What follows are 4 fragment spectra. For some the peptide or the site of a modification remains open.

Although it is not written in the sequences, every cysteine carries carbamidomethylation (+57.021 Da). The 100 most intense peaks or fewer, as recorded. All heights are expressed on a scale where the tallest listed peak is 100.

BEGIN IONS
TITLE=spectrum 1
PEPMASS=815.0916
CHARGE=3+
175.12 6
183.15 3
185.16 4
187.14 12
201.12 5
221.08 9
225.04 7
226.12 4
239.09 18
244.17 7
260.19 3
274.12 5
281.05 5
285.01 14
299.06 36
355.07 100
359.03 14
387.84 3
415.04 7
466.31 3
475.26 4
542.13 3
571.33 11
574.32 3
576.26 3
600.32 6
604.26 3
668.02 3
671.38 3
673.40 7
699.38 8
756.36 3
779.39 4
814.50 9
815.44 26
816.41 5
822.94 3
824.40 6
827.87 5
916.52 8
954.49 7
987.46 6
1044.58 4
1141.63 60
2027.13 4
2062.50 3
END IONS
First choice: SSGSN(+0.98)GIPIGAFNVPQGSVVVTAAGR
Conf.: 90%
Also possible: none
Fragment matches:
- 1141.63: y(12)
- 571.33: y(12)++
- 916.52: y(10)
- 673.40: y(7)
- 175.12: y(1)
- 475.26: y(5)
- 1044.58: y(11)
- 574.32: y(6)
- 576.26: a(7)
- 604.26: b(7)

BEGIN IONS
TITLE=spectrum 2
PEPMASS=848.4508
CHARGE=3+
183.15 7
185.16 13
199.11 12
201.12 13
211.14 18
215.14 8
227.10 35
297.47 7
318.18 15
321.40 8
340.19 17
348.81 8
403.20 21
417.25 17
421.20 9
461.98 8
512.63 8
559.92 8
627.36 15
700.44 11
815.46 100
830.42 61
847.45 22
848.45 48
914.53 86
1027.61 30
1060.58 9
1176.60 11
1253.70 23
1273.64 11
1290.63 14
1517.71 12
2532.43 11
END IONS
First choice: YGISIGQLESQNPEIVN(+0.98)GLIVGNK
Conf.: 90%
Also possible: none
Fragment matches:
- 815.46: y(8)
- 914.53: y(9)
- 848.45: precursor+++
- 227.10: internal PE
- 1027.61: y(10)
- 1253.70: y(12)
- 403.20: b(4)-H2O
- 417.25: y(4)
- 340.19: internal PEI
- 318.18: y(3)
- 627.36: y(12)++
- 1290.63: b(12)
- 201.12: internal IS
- 199.11: internal PE-CO
- 700.44: y(7)
- 1176.60: b(11)
- 421.20: b(4)

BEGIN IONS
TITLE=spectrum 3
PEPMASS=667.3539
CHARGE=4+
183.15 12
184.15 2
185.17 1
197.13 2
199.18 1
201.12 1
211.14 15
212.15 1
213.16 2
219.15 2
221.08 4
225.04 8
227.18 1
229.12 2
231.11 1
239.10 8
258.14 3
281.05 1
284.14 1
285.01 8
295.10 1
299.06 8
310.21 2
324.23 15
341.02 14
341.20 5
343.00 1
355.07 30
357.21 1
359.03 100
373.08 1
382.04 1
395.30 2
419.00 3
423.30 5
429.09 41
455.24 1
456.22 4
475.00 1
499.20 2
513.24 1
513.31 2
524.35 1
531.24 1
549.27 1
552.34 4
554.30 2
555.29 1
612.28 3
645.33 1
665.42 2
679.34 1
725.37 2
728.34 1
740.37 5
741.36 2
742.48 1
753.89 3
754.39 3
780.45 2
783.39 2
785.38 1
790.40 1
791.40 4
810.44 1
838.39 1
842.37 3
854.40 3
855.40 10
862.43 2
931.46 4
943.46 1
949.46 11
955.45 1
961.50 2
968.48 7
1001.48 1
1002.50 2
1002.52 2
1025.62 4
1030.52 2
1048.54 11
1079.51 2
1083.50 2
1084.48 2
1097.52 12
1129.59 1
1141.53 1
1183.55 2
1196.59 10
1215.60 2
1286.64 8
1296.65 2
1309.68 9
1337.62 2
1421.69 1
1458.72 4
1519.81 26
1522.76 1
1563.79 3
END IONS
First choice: no peptide assigned

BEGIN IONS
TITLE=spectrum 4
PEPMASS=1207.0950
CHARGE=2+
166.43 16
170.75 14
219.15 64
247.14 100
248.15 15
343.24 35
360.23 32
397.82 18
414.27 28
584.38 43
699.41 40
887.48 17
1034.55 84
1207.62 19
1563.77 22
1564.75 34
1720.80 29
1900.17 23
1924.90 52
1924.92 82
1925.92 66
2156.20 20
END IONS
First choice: FVIEPTYN(+0.98)DAEVFSTN(+0.98)GLAPVK
Conf.: 85%
Also possible: none
Fragment matches:
- 247.14: b(2)
- 1034.55: y(10)
- 1924.92: y(18)
- 1925.92: y(18) isotope
- 219.15: a(2)
- 584.38: y(6)
- 699.41: y(7)
- 343.24: y(3)
- 360.23: b(3)
- 414.27: y(4)
- 1563.77: y(15)
- 887.48: y(9)
- 248.15: b(2) isotope

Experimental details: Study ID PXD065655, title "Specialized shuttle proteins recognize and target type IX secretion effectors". The sample was taken from Flavobacterium johnsoniae. Cleavage enzyme: trypsin. Recorded on Q Exactive Plus. Where isotope peaks gave a fragment's charge, it was converted to its singly charged m/z.